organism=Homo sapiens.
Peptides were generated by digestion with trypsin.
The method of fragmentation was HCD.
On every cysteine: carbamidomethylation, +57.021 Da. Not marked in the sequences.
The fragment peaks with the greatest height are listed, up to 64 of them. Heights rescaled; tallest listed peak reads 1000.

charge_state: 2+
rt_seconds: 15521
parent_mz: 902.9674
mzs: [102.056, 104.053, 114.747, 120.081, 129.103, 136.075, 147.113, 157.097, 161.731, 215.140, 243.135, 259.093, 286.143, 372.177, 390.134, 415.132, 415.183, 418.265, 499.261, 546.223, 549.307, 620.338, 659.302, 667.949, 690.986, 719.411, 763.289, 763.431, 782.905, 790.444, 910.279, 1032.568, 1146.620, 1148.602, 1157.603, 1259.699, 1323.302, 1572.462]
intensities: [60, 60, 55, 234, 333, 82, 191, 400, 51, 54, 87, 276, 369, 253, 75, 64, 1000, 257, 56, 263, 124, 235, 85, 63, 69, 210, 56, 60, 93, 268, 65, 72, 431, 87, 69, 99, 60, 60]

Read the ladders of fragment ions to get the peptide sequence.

The precursor's neutral mass is 1803.920 Da, given m/z 902.9674 and charge 2+.

In the y series, reading runs from the C-terminus and begins at water plus a proton (19.018):
y1 147.113: +128.095 = K
y? 418.265: +271.152 = an unresolved gap
y? 549.307: +131.042 = M
y? 620.338: +71.031 = A
y? 719.411: +99.073 = V
y? 790.444: +71.033 = A
y? 1032.568: +242.124 = a gap that fits E + L/I, or K + N (order open)
y? 1146.620: +114.052 = N
y? 1259.699: +113.079 = L/I
From the final y ion to the whole peptide (MH+): 545.23 = an unresolved gap

The b series is read from the N-terminus and starts from a proton (1.007):
b? 157.097: +156.090 = a gap that fits R, or G + V (order open)
b? 286.143: +129.046 = E
b? 415.183: +129.040 = E
b? 546.223: +131.040 = M
b? 659.302: +113.079 = L/I

Combined: (156.090 Da)EEMLN(242.124 Da)AVAM(271.152 Da)K. These steps give only the mass of each gap. L stands for leucine or isoleucine, which have the same mass.

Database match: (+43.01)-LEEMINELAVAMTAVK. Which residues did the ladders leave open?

Gap 156.090 -> (+43.01)-L (156.090)
Gap 242.124 -> EL (242.127)
Gap 271.152 -> TAV (271.153)
Whole peptide: calculated 1803.911 Da, measured 1803.920.

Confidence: 0.99
Fragment annotation: 102.056 immonium E; 104.053 immonium M; 129.103 a1; 147.113 y1; 157.097 b1; 215.140 internal EL-CO; 243.135 internal EL; 259.093 internal EE; 286.143 b2; 390.134 internal EEM; 415.183 b3; 418.265 y4; 546.223 b4; 549.307 y5; 620.338 y6; 659.302 b5; 719.411 y7; 790.444 y8; 1032.568 y10; 1146.620 y11; 1259.699 y12